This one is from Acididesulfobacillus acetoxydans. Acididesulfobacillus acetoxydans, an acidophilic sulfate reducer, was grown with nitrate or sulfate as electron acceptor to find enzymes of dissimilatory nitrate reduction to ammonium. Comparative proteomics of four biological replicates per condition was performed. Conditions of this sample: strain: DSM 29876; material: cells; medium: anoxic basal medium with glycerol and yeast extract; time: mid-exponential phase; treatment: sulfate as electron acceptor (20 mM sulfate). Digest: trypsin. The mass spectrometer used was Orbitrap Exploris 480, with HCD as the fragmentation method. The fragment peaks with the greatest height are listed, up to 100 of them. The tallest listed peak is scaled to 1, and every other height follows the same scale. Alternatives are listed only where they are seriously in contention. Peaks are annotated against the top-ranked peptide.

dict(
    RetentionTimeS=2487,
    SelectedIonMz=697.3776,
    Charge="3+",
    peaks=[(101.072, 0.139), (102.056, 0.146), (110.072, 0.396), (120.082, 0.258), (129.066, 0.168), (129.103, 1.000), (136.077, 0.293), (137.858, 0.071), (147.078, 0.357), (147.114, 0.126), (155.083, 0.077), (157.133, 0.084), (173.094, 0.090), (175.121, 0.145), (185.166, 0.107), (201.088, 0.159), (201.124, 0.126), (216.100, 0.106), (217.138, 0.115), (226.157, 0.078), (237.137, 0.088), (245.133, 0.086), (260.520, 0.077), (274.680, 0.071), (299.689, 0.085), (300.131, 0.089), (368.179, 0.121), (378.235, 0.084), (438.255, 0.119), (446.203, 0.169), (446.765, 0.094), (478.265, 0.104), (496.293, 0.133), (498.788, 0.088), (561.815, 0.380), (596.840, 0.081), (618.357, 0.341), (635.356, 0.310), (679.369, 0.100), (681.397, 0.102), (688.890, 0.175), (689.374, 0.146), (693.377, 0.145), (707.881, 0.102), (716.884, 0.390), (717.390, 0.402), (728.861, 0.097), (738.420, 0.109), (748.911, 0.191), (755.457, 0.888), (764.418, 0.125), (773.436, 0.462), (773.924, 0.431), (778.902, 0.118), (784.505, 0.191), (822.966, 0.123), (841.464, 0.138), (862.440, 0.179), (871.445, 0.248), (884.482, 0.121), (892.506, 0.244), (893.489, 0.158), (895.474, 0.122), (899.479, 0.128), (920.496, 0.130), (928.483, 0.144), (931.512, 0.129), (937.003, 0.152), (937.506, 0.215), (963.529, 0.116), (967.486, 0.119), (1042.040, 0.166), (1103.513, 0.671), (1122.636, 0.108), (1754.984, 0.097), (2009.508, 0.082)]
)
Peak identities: 147.078 is y2 +GA; 446.203 is y7; 967.486 is y21 2+; 681.397 is b6; 1122.636 is b11; 561.815 is b11 2+; 635.356 is b12 2+ +F; 716.884 is b13 2+ +Y; 773.436 is b14 2+ +L; 822.966 is b15 2+ +V; 937.003 is b19 2+; 129.066 is y2-H2O; 707.881 is b13-H2O 2+; 764.418 is b14-H2O 2+; 899.479 is b18-H2O 2+; 928.483 is b19-NH3 2+; 963.529 is b20-H2O 2+; 216.100 is internal GTG; 102.056 is Imm-E; 120.082 is Imm-F; 136.077 is Imm-Y; 717.390 is b13 2+ isotope; 937.506 is b19 2+ isotope
Sequence: RKPELGTGPSVFYLVGGGGAGA - 90%
Modified residues: none
Elemental formula: C94H148N26O28
Theoretical neutral mass: 2089.0956 Da
Explained intensity: 34%
Bonds covered: 9 of 21
Source protein: Hdr-like menaquinol oxidoreductase iron-sulfur subunit 1 (DEACI_0675, A0A8S0XAK9)
Protein's organism: Acididesulfobacillus acetoxydans
Measured neutral mass: 2089.111 Da
Order not fixed by the main ion series: K2-G6, T7-V11, G21-A22